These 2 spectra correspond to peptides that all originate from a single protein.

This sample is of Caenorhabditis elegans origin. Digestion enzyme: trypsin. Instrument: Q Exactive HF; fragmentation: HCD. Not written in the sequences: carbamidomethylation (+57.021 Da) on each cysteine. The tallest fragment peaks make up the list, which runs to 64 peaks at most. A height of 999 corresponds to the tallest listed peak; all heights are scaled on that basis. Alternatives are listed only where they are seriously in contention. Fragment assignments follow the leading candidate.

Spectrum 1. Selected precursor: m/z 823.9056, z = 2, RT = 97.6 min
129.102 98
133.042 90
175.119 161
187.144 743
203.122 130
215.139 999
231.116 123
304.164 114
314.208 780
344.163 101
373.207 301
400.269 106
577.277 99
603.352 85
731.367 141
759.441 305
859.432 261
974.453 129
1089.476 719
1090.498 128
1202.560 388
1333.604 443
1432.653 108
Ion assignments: [(175.12, "y1+"), (304.16, "y2+"), (731.37, "y6+"), (859.43, "y7+"), (974.45, "y8+"), (1089.48, "y9+"), (1202.56, "y10+"), (1333.60, "y11+"), (1432.65, "y12+"), (215.14, "b2+"), (314.21, "b3+"), (187.14, "a2+"), (203.12, "int. VM-CO"), (231.12, "int. VM")]
First choice: TLVMLDDQGEQLER
Estimated confidence: very high, 99%
Next best: none

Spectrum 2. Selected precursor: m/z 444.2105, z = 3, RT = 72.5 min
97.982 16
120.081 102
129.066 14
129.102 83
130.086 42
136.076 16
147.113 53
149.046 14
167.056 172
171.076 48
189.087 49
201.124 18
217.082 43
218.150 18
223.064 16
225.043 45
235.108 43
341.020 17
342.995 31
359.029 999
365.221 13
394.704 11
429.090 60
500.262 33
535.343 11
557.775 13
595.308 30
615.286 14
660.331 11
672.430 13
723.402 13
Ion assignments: [(147.11, "y1+"), (218.15, "y2+"), (365.22, "y3+"), (595.31, "y5+"), (723.40, "y6+"), (500.26, "y8++"), (557.78, "y9++"), (615.29, "y10++"), (217.08, "b2+"), (129.10, "y1-H2O+"), (130.09, "y1-NH3+"), (201.12, "y2-NH3+"), (189.09, "a2+"), (120.08, "F immonium")]
First choice: TDDFEKTEFAK
Estimated confidence: very high, 99%
Next best: none

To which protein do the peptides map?
Synaptosomal-associated protein (ric-4, A5PEW5).

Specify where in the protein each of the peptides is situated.
TLVMLDDQGEQLER (73-86), TDDFEKTEFAK (122-132).

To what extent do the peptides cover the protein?
The coverage comes to 25 of 234 residues, or 11%.